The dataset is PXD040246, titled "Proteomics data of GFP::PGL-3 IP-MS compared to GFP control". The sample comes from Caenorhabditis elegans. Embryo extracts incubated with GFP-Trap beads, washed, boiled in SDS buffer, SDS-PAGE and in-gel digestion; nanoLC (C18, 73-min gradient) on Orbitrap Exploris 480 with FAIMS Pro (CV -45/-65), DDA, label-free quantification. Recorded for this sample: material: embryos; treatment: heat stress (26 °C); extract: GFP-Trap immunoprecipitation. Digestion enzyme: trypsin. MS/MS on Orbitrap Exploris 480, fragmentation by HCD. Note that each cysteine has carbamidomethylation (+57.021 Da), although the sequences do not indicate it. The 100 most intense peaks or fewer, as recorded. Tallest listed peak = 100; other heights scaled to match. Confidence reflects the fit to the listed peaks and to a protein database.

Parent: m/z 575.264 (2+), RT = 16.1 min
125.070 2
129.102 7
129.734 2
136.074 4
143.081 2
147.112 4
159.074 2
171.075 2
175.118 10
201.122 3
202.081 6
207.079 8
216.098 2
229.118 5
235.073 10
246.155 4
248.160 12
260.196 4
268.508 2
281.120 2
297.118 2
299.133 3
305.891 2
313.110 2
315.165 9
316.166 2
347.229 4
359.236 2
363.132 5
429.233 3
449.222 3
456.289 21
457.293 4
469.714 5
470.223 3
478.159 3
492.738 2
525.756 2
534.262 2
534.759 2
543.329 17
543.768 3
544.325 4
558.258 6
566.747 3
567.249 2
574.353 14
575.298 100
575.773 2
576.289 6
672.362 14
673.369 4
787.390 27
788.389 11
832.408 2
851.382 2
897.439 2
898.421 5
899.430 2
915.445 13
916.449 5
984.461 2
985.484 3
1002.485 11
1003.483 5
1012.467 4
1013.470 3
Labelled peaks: 171.075: b(2)-CH4SO, 175.118: y(1), 207.079: a(2), 216.098: internal SQ, 235.073: b(2), 246.155: y(2), 299.133: b(3)-CH4SO, 359.236: y(3), 363.132: b(3), 449.222: y(8)-H2O²⁺, 456.289: y(4), 457.293: y(4) isotope, 478.159: b(4), 492.738: y(9)-H2O²⁺, 543.329: y(5), 566.747: precursor-NH3²⁺, 567.249: precursor-NH3²⁺ isotope, 672.362: y(6), 673.369: y(6) isotope, 787.390: y(7), 788.389: y(7) isotope, 897.439: y(8)-H2O, 898.421: y(8)-NH3, 899.430: y(8)-NH3 isotope, 915.445: y(8), 916.449: y(8) isotope, 984.461: y(9)-H2O, 1002.485: y(9), 1003.483: y(9) isotope
Suggested sequence: M(ox)SQDESPLAR
Probability: 99%
Chemical formula: C45H76N14O19S | Intensity explained: 45% | Backbone bonds with an ion: 9 of 9 | Measured neutral mass: 1148.513 Da | Stretches of unproven order: none